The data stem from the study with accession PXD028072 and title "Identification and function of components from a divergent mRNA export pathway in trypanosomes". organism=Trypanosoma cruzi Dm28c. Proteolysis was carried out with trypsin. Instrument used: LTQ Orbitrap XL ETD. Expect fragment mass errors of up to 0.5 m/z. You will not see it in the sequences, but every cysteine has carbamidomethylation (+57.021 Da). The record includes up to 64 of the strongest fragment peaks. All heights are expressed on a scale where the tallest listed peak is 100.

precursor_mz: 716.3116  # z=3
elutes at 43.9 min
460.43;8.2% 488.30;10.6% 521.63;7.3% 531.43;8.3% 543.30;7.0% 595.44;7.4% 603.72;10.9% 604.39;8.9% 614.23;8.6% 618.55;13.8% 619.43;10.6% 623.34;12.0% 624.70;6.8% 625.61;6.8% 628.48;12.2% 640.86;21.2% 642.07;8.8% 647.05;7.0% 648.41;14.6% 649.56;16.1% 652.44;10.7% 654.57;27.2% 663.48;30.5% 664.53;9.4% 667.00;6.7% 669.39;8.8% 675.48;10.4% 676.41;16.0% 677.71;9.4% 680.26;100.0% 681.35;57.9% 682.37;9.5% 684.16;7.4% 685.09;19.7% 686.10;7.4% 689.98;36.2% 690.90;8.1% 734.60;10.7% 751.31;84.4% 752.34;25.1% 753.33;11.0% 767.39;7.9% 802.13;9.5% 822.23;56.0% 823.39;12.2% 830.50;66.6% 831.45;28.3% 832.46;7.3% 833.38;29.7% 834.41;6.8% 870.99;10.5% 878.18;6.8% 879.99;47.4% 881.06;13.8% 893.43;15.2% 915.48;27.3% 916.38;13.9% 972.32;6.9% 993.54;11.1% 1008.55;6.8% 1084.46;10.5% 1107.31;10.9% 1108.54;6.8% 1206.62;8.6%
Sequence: FGLAVGGHN[Deamidated]GNGGDAAAGDDSMR (low); FGLAVGGHNGN[Deamidated]GGDAAAGDDSMR (low)
Same sequence; the site is what is uncertain.
Precursor neutral mass: 2145.913 Da
Identified fragments (top candidate):
b5	488.30
y5	623.34
b15++	663.48
y6	680.26
y6 M+1	681.35
b16-H2O++	689.98
b17++	734.60
y7	751.31
y7 M+1	752.34
y17++	802.13
y8	822.23
y8 M+1	823.39
y18++	830.50
y19++	879.99
y9	893.43
y20++	915.48